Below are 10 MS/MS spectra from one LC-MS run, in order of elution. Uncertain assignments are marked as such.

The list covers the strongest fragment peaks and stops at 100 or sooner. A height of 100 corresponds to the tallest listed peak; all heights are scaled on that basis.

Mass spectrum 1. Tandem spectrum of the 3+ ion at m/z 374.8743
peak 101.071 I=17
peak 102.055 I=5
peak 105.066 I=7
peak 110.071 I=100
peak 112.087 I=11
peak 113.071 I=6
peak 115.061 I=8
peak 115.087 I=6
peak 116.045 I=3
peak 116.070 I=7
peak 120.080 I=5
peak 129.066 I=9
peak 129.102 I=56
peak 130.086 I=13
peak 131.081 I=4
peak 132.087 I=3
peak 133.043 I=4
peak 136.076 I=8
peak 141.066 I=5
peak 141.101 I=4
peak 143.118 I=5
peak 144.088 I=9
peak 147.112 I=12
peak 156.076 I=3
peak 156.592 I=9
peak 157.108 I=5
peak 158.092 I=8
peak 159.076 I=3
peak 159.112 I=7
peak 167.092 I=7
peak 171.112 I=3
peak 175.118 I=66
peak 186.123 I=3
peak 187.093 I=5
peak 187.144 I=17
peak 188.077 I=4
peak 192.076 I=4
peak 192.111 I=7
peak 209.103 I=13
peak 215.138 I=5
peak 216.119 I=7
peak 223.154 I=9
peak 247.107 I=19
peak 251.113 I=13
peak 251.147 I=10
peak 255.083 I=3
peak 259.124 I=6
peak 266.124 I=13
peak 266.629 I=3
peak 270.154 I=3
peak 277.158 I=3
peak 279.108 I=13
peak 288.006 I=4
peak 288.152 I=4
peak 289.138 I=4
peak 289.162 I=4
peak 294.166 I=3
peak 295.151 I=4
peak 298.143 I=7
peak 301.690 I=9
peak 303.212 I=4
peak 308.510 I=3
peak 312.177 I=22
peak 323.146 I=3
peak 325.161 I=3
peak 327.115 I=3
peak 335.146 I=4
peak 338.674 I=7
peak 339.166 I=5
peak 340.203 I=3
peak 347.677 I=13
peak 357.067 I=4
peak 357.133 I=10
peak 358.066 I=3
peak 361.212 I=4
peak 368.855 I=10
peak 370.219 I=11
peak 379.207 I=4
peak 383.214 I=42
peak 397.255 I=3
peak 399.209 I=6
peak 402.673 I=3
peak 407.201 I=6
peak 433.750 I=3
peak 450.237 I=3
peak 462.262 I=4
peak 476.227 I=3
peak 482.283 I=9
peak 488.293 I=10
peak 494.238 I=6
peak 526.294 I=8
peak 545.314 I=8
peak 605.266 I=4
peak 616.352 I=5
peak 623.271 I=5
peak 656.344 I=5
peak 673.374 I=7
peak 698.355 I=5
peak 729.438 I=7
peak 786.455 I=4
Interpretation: AGAHLQGGAK[Carbamidomethyl]R
Est. probability: 55%
Annotation: 175.118 -> y1, 488.293 -> y4, 545.314 -> y5, 673.374 -> y6, 786.455 -> y7, 462.262 -> y8++, 308.510 -> y8+++, 526.294 -> y10++, 129.066 -> b2, 157.108 -> y1-H2O, 158.092 -> y1-NH3, 656.344 -> y6-NH3, 101.071 -> a2, 266.124 -> int GAH, 379.207 -> int HLQ, 110.071 -> imm H, 112.087 -> imm R-NH3

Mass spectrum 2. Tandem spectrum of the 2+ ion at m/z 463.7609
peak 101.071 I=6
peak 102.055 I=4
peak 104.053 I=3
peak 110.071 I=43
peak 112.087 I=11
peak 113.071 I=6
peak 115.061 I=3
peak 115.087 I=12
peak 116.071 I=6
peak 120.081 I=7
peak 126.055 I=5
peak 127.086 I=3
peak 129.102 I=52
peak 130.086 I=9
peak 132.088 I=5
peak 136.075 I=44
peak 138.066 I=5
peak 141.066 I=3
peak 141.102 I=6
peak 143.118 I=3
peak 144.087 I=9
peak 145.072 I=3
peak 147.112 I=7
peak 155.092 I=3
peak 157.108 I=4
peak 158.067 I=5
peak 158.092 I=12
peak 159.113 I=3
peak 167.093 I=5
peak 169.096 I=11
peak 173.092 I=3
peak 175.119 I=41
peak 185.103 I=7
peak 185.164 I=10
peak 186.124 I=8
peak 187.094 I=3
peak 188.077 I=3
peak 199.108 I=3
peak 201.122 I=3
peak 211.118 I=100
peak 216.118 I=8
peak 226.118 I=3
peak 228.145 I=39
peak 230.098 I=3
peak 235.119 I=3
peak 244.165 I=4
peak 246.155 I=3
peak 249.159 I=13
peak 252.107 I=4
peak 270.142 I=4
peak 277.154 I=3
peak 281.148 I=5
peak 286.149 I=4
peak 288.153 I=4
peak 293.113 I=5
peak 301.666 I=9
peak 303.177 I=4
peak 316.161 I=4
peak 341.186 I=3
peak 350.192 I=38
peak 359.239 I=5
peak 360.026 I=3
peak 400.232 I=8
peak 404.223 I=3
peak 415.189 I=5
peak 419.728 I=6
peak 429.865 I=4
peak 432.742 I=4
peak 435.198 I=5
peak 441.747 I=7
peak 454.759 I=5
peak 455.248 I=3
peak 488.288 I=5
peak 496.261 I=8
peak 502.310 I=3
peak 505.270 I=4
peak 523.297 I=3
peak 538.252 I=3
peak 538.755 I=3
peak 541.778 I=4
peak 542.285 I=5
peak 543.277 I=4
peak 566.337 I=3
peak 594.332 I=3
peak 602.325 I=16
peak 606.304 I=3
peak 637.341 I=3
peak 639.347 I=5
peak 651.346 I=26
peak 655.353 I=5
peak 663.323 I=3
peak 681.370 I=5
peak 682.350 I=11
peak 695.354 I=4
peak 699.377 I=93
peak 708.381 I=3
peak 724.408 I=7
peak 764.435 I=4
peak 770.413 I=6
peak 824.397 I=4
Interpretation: ARPPTAGTR
Est. probability: 99%
Annotation: 175.119 -> y1, 404.223 -> y4, 505.270 -> y5, 602.325 -> y6, 301.666 -> y6++, 699.377 -> y7, 350.192 -> y7++, 228.145 -> b2, 523.297 -> b5, 594.332 -> b6, 157.108 -> y1-H2O, 158.092 -> y1-NH3, 316.161 -> y3-NH3, 681.370 -> y7-H2O, 682.350 -> y7-NH3, 341.186 -> y7-H2O++, 419.728 -> y8-NH3++, 211.118 -> b2-NH3, 566.337 -> a6, 454.759 -> prec-H2O++, 455.248 -> prec-NH3++, 173.092 -> int TA, 199.108 -> int PT, 270.142 -> int PTA, 112.087 -> imm R-NH3

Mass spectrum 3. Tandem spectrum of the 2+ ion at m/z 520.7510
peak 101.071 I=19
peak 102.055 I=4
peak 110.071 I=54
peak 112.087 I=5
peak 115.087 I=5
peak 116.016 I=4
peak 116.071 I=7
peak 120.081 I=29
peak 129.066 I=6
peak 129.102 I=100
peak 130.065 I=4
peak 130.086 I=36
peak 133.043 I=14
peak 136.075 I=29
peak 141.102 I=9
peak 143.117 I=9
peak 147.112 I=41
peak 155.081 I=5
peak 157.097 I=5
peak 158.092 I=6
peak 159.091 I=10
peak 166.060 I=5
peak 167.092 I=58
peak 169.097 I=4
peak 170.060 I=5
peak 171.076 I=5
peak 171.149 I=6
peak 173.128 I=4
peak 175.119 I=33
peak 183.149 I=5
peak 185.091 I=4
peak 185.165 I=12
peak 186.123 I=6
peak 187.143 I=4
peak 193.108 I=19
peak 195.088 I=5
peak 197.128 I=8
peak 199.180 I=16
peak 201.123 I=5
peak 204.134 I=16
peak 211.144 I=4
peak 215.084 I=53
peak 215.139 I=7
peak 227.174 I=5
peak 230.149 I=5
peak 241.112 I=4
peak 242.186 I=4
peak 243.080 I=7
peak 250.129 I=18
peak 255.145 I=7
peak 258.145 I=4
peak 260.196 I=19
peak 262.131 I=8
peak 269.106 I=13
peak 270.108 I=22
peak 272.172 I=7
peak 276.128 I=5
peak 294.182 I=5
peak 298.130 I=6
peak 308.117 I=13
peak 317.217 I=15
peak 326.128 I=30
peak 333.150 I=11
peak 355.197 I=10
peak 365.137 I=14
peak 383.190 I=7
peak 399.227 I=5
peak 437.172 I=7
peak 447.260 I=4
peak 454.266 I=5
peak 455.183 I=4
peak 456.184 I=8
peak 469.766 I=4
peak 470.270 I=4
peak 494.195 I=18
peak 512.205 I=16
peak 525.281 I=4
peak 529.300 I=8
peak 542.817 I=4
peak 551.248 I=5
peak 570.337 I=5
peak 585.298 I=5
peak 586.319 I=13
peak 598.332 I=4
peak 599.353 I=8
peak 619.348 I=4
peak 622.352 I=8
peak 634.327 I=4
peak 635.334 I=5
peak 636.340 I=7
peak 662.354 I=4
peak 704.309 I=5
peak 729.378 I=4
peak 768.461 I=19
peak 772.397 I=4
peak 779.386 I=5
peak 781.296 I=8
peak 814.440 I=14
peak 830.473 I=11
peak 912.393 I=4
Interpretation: no confident match

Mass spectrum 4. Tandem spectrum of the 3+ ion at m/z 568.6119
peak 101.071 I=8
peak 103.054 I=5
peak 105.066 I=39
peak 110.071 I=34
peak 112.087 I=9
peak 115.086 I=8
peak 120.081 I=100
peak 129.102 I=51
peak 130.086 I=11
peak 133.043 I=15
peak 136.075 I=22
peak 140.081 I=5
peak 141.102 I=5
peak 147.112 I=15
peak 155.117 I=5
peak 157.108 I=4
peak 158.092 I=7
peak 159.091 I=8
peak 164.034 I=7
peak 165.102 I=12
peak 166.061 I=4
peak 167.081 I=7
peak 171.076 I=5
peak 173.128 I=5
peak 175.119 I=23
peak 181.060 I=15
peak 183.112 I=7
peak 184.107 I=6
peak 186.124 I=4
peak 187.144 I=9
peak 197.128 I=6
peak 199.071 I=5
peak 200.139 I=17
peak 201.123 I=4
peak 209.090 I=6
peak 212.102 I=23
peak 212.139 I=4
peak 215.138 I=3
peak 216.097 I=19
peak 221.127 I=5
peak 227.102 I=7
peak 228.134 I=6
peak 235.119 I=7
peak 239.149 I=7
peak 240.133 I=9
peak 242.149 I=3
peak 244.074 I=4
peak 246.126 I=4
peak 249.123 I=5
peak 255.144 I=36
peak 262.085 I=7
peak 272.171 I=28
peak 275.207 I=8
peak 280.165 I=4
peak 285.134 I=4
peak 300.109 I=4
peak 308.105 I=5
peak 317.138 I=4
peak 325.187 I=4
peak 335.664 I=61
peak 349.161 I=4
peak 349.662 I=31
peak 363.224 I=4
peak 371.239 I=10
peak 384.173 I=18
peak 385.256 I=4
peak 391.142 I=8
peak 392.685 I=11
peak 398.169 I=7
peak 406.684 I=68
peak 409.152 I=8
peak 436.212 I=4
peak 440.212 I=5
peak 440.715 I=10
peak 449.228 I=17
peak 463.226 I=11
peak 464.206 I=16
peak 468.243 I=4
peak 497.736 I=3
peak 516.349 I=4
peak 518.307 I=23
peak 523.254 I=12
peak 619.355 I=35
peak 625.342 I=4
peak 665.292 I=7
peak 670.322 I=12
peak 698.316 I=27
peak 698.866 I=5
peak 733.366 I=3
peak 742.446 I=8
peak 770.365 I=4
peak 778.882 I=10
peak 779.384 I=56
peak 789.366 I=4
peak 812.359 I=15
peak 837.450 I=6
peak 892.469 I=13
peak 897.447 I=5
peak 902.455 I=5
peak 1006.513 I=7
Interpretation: FC[Carbamidomethyl]RPHNIC[Carbamidomethyl]TFVPR
Est. probability: 99%
Annotation: 175.119 -> y1, 272.171 -> y2, 371.239 -> y3, 186.124 -> y3++, 518.307 -> y4, 619.355 -> y5, 779.384 -> y6, 892.469 -> y7, 1006.513 -> y8, 698.866 -> y11++, 778.882 -> y12++, 308.105 -> b2, 464.206 -> b3, 698.316 -> b5, 349.662 -> b5++, 812.359 -> b6, 406.684 -> b6++, 463.226 -> b7++, 157.108 -> y1-H2O, 158.092 -> y1-NH3, 255.144 -> y2-NH3, 770.365 -> y12-NH3++, 398.169 -> b6-NH3++, 436.212 -> a3, 670.322 -> a5, 197.128 -> int VP, 200.139 -> int NI-CO, 221.127 -> int TF-CO, 228.134 -> int NI, 235.119 -> int PH, 244.074 -> int C[Carbamidomethyl]T-H2O, 249.123 -> int TF, 262.085 -> int C[Carbamidomethyl]T, 317.138 -> int C[Carbamidomethyl]R, 349.161 -> int PHN, 391.142 -> int C[Carbamidomethyl]TF-H2O, 409.152 -> int C[Carbamidomethyl]TF, 110.071 -> imm H, 112.087 -> imm R-NH3, 120.081 -> imm F, 133.043 -> imm C(cam)

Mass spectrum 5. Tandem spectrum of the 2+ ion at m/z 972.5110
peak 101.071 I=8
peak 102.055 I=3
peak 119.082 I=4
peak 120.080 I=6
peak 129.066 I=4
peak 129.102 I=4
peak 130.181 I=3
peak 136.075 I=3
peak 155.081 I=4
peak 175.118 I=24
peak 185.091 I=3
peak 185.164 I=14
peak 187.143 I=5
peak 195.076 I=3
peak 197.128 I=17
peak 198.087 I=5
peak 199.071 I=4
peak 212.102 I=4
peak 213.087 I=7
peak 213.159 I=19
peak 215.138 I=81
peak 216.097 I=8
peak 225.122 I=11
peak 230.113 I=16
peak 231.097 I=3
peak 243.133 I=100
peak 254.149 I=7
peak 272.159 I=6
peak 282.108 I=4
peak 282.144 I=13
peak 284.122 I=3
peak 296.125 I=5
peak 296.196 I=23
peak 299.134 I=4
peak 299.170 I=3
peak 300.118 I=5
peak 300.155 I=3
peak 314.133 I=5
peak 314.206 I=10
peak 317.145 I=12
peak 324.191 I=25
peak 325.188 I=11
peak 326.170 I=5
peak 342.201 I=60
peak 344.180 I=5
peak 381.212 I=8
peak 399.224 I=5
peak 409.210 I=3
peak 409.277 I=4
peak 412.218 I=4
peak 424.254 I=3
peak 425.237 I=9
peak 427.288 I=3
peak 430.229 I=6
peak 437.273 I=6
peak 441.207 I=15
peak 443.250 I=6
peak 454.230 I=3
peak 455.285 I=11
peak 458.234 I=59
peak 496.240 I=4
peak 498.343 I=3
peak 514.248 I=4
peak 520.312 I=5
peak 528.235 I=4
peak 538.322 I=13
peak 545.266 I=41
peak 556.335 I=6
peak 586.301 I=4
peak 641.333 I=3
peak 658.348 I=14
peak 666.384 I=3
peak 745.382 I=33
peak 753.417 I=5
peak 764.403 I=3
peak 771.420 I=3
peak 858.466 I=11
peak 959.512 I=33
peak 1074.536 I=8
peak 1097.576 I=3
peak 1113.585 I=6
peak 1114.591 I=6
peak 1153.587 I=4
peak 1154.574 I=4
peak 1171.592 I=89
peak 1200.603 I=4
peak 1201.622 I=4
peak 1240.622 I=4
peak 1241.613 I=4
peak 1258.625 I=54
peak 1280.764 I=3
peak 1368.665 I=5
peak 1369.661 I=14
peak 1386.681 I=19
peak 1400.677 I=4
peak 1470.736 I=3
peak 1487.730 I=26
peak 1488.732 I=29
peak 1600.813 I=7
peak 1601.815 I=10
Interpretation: EIVMTQSPPTLSLSPGER isolated at M+2
Est. probability: 90%
Annotation: 175.118 -> y1, 458.234 -> y4, 545.266 -> y5, 658.348 -> y6, 745.382 -> y7, 858.466 -> y8, 959.512 -> y9, 243.133 -> b2, 342.201 -> b3, 441.207 -> y4-NH3, 528.235 -> y5-NH3, 225.122 -> b2-H2O, 324.191 -> b3-H2O, 102.055 -> a1, 215.138 -> a2, 314.206 -> a3, 155.081 -> int PG, 185.091 -> int SP, 185.164 -> int IV-CO, 198.087 -> int QS-H2O, 212.102 -> int TQ-H2O, 213.159 -> int IV, 216.097 -> int QS, 230.113 -> int TQ, 282.144 -> int SPP, 284.122 -> int PGE, 299.134 -> int TQS-H2O, 317.145 -> int TQS, 399.224 -> int PTLS, 101.071 -> imm Q

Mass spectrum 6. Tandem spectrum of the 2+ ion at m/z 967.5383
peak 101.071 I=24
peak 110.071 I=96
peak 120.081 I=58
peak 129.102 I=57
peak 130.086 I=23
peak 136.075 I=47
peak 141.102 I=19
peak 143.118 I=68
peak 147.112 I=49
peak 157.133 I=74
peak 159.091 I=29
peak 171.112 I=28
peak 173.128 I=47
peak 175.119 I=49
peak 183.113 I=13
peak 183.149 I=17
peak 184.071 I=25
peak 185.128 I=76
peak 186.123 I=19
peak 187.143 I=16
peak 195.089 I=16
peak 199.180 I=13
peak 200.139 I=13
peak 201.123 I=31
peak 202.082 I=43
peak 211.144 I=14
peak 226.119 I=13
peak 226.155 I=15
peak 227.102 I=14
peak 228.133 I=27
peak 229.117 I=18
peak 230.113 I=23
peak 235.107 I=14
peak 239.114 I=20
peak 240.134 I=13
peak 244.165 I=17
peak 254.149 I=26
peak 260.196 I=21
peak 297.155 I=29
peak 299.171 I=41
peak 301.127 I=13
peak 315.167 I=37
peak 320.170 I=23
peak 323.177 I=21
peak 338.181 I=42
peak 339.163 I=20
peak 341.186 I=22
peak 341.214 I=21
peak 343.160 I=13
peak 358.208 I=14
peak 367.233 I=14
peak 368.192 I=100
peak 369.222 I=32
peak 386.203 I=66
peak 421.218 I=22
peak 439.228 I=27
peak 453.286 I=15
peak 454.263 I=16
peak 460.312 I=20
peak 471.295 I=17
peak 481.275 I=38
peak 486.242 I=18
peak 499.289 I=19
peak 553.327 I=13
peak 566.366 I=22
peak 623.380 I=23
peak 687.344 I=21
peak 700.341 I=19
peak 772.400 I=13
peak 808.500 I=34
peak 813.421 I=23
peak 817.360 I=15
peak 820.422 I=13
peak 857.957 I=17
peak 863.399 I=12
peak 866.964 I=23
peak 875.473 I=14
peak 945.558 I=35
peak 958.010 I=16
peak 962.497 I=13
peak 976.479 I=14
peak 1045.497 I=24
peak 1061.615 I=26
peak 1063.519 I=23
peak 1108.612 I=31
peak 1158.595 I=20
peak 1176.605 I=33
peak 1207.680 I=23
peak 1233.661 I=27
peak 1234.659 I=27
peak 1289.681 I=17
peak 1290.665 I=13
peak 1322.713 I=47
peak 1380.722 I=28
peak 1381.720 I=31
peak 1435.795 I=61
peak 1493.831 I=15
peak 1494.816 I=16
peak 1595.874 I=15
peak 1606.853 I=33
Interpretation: ALNSIIDVYHK[Carbamidomethyl]YSLIK
Est. probability: 55%
Not ruled out: ALNSIIDVYH[Carbamidomethyl]KYSLIK [20%]
Annotation (top candidate): 147.112 -> y1, 260.196 -> y2, 460.312 -> y4, 623.380 -> y5, 808.500 -> y6, 945.558 -> y7, 1108.612 -> y8, 1207.680 -> y9, 1322.713 -> y10, 1435.795 -> y11, 875.473 -> y14++, 185.128 -> b2, 299.171 -> b3, 386.203 -> b4, 499.289 -> b5, 129.102 -> y1-H2O, 130.086 -> y1-NH3, 866.964 -> y14-NH3++, 368.192 -> b4-H2O, 481.275 -> b5-H2O, 772.400 -> b13-H2O++, 157.133 -> a2, 358.208 -> a4, 471.295 -> a5, 297.155 -> int LNS-H2O, 315.167 -> int LNS, 486.242 -> int YHK[Carbamidomethyl], 110.071 -> imm H, 136.075 -> imm Y

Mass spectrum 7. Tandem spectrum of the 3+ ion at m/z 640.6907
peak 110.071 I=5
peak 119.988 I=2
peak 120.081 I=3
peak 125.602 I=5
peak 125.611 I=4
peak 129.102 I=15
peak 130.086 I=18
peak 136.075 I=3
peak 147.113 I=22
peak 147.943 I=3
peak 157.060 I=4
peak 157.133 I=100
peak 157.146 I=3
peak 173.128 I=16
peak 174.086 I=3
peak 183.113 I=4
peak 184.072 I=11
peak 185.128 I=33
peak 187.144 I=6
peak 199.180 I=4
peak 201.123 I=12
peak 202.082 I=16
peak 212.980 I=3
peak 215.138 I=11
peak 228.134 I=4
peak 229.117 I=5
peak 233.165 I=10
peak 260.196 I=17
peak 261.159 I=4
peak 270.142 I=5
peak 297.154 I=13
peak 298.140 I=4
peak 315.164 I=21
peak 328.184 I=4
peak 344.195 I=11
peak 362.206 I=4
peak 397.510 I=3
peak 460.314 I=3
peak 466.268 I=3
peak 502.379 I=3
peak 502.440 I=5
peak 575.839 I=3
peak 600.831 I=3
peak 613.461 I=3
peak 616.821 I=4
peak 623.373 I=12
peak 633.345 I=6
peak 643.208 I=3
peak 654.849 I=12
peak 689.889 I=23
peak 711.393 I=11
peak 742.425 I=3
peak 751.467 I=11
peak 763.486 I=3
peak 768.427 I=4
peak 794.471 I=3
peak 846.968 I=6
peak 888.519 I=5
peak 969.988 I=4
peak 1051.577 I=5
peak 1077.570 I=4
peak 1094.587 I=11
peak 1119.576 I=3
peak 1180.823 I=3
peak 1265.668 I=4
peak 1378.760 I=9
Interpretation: unknown

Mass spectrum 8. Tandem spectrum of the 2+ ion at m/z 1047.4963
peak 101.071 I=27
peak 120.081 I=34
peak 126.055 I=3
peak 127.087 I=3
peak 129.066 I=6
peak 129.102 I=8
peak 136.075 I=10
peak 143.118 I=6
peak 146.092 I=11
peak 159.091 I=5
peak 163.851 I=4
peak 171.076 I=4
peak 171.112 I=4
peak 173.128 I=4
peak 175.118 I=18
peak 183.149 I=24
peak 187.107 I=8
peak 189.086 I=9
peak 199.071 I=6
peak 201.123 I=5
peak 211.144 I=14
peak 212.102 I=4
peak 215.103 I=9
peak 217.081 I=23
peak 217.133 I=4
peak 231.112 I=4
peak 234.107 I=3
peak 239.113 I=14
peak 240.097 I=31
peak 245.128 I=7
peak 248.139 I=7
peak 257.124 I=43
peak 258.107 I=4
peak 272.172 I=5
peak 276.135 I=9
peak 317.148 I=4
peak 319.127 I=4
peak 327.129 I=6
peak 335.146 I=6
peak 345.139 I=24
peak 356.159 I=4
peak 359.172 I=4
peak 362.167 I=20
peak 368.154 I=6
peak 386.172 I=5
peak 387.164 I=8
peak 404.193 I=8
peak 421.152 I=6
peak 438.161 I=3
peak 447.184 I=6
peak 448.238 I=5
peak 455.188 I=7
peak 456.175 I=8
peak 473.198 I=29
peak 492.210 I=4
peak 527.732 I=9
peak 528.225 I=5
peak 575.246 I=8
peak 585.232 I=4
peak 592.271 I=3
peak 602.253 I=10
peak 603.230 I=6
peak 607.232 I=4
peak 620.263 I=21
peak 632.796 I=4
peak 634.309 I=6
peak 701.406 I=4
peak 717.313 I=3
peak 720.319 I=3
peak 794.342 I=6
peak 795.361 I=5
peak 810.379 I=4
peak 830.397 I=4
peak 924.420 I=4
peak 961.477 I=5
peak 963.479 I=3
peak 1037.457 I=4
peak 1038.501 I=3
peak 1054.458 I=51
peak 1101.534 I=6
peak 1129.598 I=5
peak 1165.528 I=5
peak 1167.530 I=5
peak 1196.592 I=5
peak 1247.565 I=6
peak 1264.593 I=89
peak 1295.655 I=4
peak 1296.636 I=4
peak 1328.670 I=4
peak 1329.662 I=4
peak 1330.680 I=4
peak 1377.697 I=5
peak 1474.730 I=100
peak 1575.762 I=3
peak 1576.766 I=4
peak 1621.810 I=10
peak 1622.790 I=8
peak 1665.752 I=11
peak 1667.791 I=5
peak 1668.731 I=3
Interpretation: SEQQFPIPLPYC[Carbamidomethyl]WLC[Carbamidomethyl]R
Est. probability: 99%
Annotation: 175.118 -> y1, 335.146 -> y2, 448.238 -> y3, 634.309 -> y4, 794.342 -> y5, 1054.458 -> y7, 1167.530 -> y8, 1264.593 -> y9, 632.796 -> y9++, 1377.697 -> y10, 1474.730 -> y11, 1621.810 -> y12, 217.081 -> b2, 345.139 -> b3, 473.198 -> b4, 620.263 -> b5, 717.313 -> b6, 830.397 -> b7, 1247.565 -> y9-NH3, 199.071 -> b2-H2O, 327.129 -> b3-H2O, 455.188 -> b4-H2O, 456.175 -> b4-NH3, 602.253 -> b5-H2O, 603.230 -> b5-NH3, 189.086 -> a2, 317.148 -> a3, 592.271 -> a5, 1038.501 -> prec-H2O++, 183.149 -> int PI-CO, 211.144 -> int PI, 217.133 -> int FP-CO, 240.097 -> int EQ-H2O, 245.128 -> int FP, 248.139 -> int QF-CO, 257.124 -> int QQ, 258.107 -> int EQ, 276.135 -> int QF, 404.193 -> int QQF, 421.152 -> int PYC[Carbamidomethyl], 607.232 -> int PYC[Carbamidomethyl]W, 720.319 -> int PYC[Carbamidomethyl]WL, 101.071 -> imm Q, 120.081 -> imm F, 136.075 -> imm Y, 159.091 -> imm W

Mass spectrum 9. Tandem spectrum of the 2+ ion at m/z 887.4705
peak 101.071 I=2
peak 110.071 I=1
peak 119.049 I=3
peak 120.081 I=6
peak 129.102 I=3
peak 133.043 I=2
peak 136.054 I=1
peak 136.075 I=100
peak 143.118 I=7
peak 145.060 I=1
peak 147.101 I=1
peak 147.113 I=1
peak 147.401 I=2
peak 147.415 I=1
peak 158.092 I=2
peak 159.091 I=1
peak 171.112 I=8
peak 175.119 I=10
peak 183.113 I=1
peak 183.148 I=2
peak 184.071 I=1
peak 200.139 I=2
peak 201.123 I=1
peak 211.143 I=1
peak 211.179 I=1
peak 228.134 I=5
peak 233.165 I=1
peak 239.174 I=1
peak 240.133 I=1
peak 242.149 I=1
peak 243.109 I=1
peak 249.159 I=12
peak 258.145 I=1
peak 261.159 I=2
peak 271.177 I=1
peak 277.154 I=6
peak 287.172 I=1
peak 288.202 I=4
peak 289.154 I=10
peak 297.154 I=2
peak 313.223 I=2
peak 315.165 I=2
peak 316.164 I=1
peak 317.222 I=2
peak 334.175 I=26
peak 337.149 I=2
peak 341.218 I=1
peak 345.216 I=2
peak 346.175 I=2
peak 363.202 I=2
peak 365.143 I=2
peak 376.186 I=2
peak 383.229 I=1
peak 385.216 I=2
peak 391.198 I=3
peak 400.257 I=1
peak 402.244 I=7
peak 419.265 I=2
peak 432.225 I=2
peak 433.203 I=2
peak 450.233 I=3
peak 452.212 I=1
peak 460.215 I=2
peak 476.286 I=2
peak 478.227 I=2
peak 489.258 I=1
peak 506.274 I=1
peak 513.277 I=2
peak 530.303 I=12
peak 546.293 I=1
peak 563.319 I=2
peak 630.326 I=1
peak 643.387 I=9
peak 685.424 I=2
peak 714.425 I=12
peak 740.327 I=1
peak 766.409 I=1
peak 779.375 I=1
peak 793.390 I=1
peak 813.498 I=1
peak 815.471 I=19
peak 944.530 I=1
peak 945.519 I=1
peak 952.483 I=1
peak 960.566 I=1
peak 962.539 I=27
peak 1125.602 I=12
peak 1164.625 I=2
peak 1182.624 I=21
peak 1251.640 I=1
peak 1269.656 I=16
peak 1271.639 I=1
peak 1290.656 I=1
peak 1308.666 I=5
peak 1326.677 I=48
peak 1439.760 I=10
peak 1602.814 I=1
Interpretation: VSFLGAQLPPEVAAM[Oxidation]AR isolated at M+1
Est. probability: 30%
Annotation: 175.119 -> y1, 1269.656 -> y12, 1326.677 -> y13, 1439.760 -> y14, 334.175 -> b3, 158.092 -> y1-NH3, 1251.640 -> y12-H2O, 1308.666 -> y13-H2O, 316.164 -> b3-H2O, 242.149 -> int LGA, 101.071 -> imm Q, 120.081 -> imm F

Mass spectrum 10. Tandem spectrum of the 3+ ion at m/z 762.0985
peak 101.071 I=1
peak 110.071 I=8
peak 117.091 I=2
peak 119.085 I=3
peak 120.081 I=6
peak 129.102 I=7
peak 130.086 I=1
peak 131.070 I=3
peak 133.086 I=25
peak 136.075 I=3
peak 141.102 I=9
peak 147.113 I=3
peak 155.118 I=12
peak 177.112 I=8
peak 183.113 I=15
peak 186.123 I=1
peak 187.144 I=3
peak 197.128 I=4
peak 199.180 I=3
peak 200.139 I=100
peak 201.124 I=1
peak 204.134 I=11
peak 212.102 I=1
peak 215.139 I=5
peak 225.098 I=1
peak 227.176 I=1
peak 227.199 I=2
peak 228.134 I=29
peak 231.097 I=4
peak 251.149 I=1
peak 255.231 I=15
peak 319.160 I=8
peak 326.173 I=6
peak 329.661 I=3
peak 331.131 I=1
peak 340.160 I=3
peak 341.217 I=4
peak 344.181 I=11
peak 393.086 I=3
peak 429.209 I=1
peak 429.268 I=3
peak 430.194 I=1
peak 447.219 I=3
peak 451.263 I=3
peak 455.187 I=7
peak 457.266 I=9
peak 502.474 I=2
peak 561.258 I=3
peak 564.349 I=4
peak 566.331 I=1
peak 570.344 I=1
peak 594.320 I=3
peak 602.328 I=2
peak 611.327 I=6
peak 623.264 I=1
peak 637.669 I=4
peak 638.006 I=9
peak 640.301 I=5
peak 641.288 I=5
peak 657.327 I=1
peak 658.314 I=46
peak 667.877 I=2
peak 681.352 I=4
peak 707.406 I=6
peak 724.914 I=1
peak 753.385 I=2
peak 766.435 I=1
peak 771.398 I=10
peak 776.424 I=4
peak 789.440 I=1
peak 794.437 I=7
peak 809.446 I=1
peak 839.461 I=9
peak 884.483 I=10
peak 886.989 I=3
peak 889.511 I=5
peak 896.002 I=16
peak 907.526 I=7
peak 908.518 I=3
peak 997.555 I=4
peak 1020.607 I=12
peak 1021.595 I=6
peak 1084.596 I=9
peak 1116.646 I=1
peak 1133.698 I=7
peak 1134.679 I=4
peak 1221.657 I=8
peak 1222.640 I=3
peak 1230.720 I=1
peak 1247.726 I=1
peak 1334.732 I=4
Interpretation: unidentified

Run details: Species listed for the study: Mycobacterium tuberculosis and Homo sapiens. Experimental condition: extract: FASP tryptic digest. The sample was digested using trypsin. The mass spectrometer used was Q Exactive, with HCD as the fragmentation method.